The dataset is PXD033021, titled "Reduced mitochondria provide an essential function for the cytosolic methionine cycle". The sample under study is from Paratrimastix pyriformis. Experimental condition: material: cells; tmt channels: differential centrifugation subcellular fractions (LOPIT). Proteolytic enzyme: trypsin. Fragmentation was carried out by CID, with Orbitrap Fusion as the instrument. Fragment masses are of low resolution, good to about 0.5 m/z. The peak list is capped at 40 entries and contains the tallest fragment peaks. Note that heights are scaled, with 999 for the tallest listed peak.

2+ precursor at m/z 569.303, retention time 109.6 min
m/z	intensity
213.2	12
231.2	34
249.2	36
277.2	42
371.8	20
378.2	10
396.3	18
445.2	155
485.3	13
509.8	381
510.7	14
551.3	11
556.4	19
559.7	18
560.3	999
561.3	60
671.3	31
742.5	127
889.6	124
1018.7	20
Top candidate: (tmt)-GVVADAFET
Assignment confidence: 99%
Mods: a TMT 6/10/11-plex tag on the N-terminus; Calculated mass: 1136.5916 Da; Bond coverage: 5 of 8; Protein's organism: Paratrimastix pyriformis; Precursor neutral mass: 1136.591 Da; Specificity: one end was not made by the enzyme; Order not fixed by the main ion series: G1-A4
Identified fragments: 249.2 (y2), 396.3 (y3), 556.4 (b4), 671.3 (b5), 742.5 (b6), 889.6 (b7), 1018.7 (b8), 231.2 (y2-18), 378.2 (y3-18), 560.3 (precursor-18^2)